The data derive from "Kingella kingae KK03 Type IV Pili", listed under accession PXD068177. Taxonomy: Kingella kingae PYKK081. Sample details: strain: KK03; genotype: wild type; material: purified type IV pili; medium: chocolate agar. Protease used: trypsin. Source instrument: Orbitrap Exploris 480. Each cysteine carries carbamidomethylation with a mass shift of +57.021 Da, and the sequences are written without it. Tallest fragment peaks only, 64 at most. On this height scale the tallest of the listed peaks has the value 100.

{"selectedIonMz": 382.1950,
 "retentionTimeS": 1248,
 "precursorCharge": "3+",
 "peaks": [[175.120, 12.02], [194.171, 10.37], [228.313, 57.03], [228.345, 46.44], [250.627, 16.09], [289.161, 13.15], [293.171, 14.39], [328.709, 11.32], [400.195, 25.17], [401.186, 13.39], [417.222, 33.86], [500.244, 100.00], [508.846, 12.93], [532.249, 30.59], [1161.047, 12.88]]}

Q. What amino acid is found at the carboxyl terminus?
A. R, arginine.

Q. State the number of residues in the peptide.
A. It contains 9 residues.

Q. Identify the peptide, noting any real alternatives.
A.
* VREDLDQNR (0.99)

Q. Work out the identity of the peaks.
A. 175.12 -> y1 | 250.63 -> b4²⁺ | 289.16 -> y2 | 400.20 -> y3-NH3 | 417.22 -> y3 | 500.24 -> b4 | 532.25 -> y4

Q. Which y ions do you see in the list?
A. y1, y2, y3 and y4.

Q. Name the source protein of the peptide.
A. PilC1 (pilC1, B6SE66), residues 1149 to 1157.